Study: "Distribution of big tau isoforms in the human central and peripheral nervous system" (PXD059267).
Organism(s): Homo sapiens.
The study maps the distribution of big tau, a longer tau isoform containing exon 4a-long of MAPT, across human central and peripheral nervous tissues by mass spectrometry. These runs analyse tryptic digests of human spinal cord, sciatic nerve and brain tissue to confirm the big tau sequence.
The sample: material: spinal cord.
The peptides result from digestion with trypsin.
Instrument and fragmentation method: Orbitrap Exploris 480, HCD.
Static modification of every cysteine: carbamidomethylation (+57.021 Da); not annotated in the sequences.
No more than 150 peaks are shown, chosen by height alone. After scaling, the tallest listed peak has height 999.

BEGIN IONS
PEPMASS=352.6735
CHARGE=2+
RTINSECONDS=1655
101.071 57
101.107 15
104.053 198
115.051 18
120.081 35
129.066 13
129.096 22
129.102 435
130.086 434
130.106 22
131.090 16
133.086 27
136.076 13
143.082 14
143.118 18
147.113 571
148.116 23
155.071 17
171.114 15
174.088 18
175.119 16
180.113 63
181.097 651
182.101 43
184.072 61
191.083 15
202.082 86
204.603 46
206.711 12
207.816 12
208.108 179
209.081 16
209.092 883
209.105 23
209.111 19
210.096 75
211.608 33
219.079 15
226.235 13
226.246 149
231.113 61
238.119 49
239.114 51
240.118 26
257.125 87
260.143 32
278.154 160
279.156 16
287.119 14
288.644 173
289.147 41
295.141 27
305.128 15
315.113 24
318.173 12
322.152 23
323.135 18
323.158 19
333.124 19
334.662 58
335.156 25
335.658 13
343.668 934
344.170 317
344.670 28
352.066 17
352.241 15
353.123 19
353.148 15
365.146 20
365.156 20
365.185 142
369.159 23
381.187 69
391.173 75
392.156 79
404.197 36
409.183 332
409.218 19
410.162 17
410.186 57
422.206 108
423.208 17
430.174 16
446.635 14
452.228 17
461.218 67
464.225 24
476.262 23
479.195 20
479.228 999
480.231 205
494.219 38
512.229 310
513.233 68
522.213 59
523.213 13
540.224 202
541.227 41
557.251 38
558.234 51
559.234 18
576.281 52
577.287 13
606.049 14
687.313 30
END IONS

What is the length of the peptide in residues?
Peptide length = 7 residues.

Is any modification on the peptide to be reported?
None.

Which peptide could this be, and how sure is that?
{"QPGGSMK": "99%"}

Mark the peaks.
147.113 -> y1; 278.154 -> y2; 365.185 -> y3; 422.206 -> y4; 211.608 -> y4^2; 479.228 -> y5; 576.281 -> y6; 288.644 -> y6^2; 558.234 -> b6; 129.102 -> y1-H2O; 130.086 -> y1-NH3; 260.143 -> y2-H2O; 404.197 -> y4-H2O; 461.218 -> y5-H2O; 231.113 -> y5-H2O^2; 208.108 -> b2-H2O; 209.092 -> b2-NH3; 322.152 -> b4-H2O; 323.135 -> b4-NH3; 409.183 -> b5-H2O; 540.224 -> b6-H2O; 101.071 -> a1; 343.668 -> precursor-H2O^2; 115.051 -> internal GG; 184.072 -> internal GGS-H2O; 191.083 -> internal SM-CO; 202.082 -> internal GGS; 219.079 -> internal SM; 333.124 -> internal GGSM; 430.174 -> internal PGGSM; 101.107 -> imm. K; 104.053 -> imm. M; 130.106 -> y1-H2O+i; 131.090 -> y1-NH3+i; 148.116 -> y1+i; 210.096 -> b2-NH3+i; 279.156 -> y2+i; 289.147 -> y6^2+i; 344.170 -> precursor-H2O^2+i; 344.670 -> precursor-H2O^2+2i; 410.186 -> b5-H2O+i; 423.208 -> y4+i; 480.231 -> y5+i; 541.227 -> b6-H2O+i; 559.234 -> b6+i; 577.287 -> y6+i

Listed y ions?
y1, y2, y3, y4, y5 and y6.

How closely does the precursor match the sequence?
The calculated m/z equals 352.6734; accordingly, the error equals +0.2 ppm.

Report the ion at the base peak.
m/z 479.228 is y5: the last 5 residues (GGSMK), charge 1+.